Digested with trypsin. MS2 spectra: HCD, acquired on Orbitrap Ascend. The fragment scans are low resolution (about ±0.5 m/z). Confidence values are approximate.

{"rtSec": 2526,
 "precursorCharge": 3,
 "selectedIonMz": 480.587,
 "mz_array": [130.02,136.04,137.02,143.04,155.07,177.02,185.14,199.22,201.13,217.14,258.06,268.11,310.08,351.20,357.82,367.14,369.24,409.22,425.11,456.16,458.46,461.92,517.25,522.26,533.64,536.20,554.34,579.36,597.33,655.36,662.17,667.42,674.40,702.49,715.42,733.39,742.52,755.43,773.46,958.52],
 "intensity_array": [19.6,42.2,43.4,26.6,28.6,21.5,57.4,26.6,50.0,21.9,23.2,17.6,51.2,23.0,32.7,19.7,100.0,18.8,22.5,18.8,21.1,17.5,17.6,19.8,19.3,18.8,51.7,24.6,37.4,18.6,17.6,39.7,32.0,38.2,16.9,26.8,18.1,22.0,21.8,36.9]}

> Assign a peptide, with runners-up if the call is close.
GITHIGYTDLPSR(+10.01), 99%

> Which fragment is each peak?
369.24 (y3); 185.14 (y1); 136.04 (Imm-Y); 597.33 (y5); 958.52 (b9); 579.36 (b6); 351.20 (y3-H2O); 522.26 (b5); 409.22 (b4); 536.20 (b10²⁺); 742.52 (b7); 461.92 (y12³⁺)

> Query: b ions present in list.
b4, b5, b6, b7, b9 and b10.

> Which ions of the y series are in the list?
y1, y3, y5 and y12.

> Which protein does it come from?
NAD(P) transhydrogenase, mitochondrial (NNT, Q13423), residues 367 to 379.

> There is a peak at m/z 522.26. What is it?
The ion at m/z 522.26 is b5, corresponding to the first 5 residues (GITHI), charge 1+.